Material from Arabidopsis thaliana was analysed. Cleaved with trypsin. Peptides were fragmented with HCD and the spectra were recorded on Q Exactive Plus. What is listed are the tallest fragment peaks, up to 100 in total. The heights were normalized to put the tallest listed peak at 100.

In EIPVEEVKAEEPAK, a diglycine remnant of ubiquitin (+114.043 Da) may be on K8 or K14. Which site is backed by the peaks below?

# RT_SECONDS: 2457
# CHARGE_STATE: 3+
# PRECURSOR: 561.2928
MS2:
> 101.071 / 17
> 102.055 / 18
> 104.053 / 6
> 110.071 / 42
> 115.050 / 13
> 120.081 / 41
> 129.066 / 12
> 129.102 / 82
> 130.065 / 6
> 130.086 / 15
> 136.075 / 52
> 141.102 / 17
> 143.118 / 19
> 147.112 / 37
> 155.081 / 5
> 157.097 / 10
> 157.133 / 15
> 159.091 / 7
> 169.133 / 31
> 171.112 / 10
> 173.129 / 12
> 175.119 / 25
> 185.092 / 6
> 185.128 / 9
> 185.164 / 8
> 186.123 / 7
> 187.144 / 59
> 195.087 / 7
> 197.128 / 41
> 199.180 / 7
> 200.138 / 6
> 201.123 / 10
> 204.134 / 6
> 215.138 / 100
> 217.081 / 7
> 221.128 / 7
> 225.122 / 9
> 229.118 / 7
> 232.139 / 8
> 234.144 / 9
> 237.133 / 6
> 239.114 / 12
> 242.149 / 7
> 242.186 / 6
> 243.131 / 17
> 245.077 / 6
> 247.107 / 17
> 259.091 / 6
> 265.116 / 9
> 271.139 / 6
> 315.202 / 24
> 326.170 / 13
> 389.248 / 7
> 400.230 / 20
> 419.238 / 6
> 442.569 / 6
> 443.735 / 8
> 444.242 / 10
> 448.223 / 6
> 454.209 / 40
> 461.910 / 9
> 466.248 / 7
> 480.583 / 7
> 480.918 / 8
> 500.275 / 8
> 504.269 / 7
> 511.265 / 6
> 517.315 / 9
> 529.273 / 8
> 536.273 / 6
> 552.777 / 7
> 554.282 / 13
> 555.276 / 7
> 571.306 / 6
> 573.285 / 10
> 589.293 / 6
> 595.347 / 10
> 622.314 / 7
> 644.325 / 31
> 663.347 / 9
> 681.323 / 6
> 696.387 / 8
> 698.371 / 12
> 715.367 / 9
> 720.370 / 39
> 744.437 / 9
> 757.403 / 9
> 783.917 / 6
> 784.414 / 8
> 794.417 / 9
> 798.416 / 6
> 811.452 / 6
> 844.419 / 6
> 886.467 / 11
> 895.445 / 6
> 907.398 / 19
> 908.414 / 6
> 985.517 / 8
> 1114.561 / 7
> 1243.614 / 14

K8, not K14, is consistent with y(1) at 147.112, y(3) at 315.202 and y(6) at 644.325. The site of modification is K8; the peptide is EIPVEEVK(+114.04)AEEPAK.

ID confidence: 99%
Ions assigned: 102.055 [a(1)], 129.102 [y(1)-18], 130.086 [y(1)-17], 147.112 [y(1)], 200.138 [y(2)-18], 201.123 [y(2)-17], 215.138 [a(2)], 225.122 [b(2)-18], 243.131 [b(2)], 315.202 [y(3)], 326.170 [internal PVE], 443.735 [y(7)^2], 444.242 [y(4)], 480.583 [y(12)^3], 480.918 [y(12)^3 iso1], 511.265 [b(8)-17^2], 554.282 [internal PVEEV], 555.276 [y(5)-18], 573.285 [y(5)], 622.314 [y(10)^2], 644.325 [y(6)], 720.370 [y(12)^2], 886.467 [y(7)], 985.517 [y(8)], 1114.561 [y(9)], 1243.614 [y(10)]